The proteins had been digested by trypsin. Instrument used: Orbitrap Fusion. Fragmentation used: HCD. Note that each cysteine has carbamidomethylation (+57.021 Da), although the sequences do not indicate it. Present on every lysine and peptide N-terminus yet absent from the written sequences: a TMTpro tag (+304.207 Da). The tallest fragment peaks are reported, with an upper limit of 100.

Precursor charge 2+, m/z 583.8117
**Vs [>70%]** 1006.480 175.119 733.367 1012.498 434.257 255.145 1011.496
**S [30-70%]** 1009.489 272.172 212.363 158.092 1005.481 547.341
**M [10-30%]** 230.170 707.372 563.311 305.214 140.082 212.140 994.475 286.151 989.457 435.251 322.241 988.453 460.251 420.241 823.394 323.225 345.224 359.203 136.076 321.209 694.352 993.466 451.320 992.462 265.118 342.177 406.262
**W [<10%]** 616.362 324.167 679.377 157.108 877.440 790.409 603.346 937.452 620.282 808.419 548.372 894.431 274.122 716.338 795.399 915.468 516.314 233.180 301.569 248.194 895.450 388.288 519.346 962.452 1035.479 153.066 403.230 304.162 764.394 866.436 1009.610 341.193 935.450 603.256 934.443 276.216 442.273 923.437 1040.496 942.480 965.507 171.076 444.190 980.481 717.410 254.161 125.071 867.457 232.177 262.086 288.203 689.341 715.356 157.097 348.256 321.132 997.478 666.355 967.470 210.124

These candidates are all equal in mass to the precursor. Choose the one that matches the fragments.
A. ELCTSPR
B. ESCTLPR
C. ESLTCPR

A, ELCTSPR. Per candidate, the matched b and y ions number 11 for A, 5 for B and 5 for C.

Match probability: 99%
Matched peaks:
175.119 → y(1)
272.172 → y(2)
359.203 → y(3)
460.251 → y(4)
620.282 → y(5)
733.367 → y(6)
434.257 → b(1)
547.341 → b(2)
707.372 → b(3)
808.419 → b(4)
895.450 → b(5)
157.108 → y(1)-H2O
158.092 → y(1)-NH3
254.161 → y(2)-H2O
255.145 → y(2)-NH3
341.193 → y(3)-H2O
342.177 → y(3)-NH3
603.256 → y(5)-NH3
715.356 → y(6)-H2O
716.338 → y(6)-NH3
790.409 → b(4)-H2O
877.440 → b(5)-H2O
406.262 → a(1)
519.346 → a(2)
679.377 → a(3)
867.457 → a(5)
305.214 → cleaved tag